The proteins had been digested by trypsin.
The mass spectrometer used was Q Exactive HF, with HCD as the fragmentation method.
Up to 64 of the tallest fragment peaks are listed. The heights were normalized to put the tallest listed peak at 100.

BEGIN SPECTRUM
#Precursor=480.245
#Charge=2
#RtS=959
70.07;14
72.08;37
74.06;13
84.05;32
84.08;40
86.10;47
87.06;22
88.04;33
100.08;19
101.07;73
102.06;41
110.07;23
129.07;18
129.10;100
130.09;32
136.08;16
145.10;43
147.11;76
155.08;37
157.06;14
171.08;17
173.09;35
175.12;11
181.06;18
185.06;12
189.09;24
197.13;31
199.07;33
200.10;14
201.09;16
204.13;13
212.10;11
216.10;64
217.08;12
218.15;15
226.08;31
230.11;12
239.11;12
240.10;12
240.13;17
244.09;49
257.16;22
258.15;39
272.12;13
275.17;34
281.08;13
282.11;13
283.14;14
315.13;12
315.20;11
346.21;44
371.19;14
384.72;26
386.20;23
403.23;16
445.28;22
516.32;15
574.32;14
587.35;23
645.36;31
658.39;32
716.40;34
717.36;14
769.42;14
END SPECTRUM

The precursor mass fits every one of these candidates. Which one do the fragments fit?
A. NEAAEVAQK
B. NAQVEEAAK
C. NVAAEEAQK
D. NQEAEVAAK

Option A, NEAAEVAQK. Match counts for b and y ions: 9 for A, 2 for B, 3 for C and 2 for D.

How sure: near certain, 99%
Annotation: 129.10 (y1-H2O); 147.11 (y1); 101.07 (immonium Q); 216.10 (a2); 244.09 (b2); 346.21 (y3); 102.06 (immonium E); 84.08 (immonium K-NH3); 258.15 (y2-NH3); 72.08 (immonium V); 275.17 (y2); 716.40 (y7); 84.05 (immonium E-H2O); 130.09 (y1-NH3); 226.08 (b2-H2O); 645.36 (y6); 87.06 (a1); 257.16 (y2-H2O); 445.28 (y4); 371.19 (int(AAEV)); 574.32 (y5); 272.12 (int(EAA)); 315.13 (b3)